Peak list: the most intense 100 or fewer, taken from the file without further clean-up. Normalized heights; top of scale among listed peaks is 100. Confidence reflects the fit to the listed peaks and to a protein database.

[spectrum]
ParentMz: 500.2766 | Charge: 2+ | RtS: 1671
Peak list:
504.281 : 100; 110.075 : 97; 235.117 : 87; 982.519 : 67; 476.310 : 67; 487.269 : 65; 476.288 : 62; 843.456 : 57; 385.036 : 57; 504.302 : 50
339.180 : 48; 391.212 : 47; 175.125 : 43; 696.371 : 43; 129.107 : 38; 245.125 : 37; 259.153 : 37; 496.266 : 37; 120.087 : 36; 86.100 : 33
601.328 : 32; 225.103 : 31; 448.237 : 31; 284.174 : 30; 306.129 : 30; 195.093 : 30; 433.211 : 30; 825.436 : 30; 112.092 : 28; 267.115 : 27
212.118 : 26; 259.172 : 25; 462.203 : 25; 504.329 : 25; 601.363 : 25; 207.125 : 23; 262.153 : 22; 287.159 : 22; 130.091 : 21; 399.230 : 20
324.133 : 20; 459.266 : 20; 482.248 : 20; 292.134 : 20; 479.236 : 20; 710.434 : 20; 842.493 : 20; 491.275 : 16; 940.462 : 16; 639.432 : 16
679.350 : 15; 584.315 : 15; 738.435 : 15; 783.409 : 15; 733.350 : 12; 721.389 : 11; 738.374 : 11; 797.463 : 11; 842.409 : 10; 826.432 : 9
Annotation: 262.15 y2; 496.27 y4; 696.37 y6; 843.46 y7; 391.21 b3; 504.30 b4; 825.44 b7; 245.13 y2-17; 479.24 y4-17; 679.35 y6-17; 487.27 b4-17; 584.32 b5-17; 721.39 b6-17; 491.28 precursor-18(2+); 86.10 imm L/I; 110.08 imm H; 826.43 b7 isotope
Rank 1: RFSLPHSR (firm, 99%)
Modifications: none
Monoisotopic mass: 998.5410 Da
Precursor error: -2.3 ppm
Backbone bonds with an ion: 6 of 7
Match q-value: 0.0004
Species: Helicobacter pylori
Observed mass: 998.539 Da

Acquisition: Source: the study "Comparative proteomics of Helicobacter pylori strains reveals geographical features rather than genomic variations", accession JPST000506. Conditions of this sample: organism: Helicobacter pylori. Digestion enzyme: trypsin.